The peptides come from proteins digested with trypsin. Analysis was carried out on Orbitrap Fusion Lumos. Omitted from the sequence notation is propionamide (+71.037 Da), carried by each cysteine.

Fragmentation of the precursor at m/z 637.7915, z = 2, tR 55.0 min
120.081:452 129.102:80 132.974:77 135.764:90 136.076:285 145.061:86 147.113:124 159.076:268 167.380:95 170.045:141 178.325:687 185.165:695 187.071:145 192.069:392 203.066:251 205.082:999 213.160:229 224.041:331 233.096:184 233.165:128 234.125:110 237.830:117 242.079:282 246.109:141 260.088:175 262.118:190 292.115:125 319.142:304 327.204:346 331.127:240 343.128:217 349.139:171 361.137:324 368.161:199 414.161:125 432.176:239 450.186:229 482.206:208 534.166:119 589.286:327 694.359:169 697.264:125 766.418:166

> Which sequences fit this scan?
IVNFGYMTGSDA
Estimated probability: 99%

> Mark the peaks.
205.08 (y2); 185.17 (a2); 120.08 (immonium F); 327.20 (b3); 361.14 (internal TGSD); 319.14 (internal NFG); 136.08 (immonium Y); 242.08 (internal GSD-H2O); 159.08 (internal TG); 203.07 (internal SD); 331.13 (y4-H2O); 432.18 (y5-H2O); 213.16 (b2); 450.19 (y5); 482.21 (internal NFGY); 368.16 (internal FGY); 262.12 (internal NF); 233.10 (internal MT); 260.09 (internal GSD); 349.14 (y4); 694.36 (b6); 187.07 (y2-H2O); 246.11 (internal TGS); 292.12 (y3); 234.13 (internal NF-CO); 145.06 (internal GS)

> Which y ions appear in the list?
y2, y3, y4 and y5.